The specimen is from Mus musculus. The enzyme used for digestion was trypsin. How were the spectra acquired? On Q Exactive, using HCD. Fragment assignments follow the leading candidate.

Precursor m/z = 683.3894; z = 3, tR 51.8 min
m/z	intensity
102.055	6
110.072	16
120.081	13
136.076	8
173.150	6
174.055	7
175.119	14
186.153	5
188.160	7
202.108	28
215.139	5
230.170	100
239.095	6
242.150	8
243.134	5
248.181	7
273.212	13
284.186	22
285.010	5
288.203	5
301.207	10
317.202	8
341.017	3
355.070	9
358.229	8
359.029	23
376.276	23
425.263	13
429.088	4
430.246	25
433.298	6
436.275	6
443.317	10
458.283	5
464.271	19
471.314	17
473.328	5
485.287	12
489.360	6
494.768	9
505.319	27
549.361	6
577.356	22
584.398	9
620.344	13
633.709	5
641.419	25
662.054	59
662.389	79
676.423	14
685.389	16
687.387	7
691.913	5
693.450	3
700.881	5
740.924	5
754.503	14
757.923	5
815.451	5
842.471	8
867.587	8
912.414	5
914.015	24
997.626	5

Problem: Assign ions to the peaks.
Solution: 376.28: y1+ +K(+229.16) | 505.32: y2+ +E | 620.34: y3+ +D | 301.21: b1+ +(+229.16)-A | 358.23: b2+ +G | 471.31: b3+ +L | 584.40: b4+ +L | 641.42: b5+ +G | 754.50: b6+ +L | 867.59: b7+ +L | 273.21: a1+ | 443.32: a3+ | 662.05: p-CH4SO+++ | 102.06: immonium E | 230.17: tag ion | 662.39: p-CH4SO+++ iso1

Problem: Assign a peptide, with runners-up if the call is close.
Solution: (+229.16)-AGLLGLLEEM(+15.99)RDEK(+229.16)
Confidence in the match: very high, 99%
Runners-up: nothing close

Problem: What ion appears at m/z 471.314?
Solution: m/z 471.314 = b3+; the first 3 residues (AGL), charge 1+.

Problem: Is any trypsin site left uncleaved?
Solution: 1, after R11.

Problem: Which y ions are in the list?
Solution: y1, y2 and y3.

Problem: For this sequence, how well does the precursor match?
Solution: The mass error is +3.6 ppm, as the calculated m/z is 683.3869.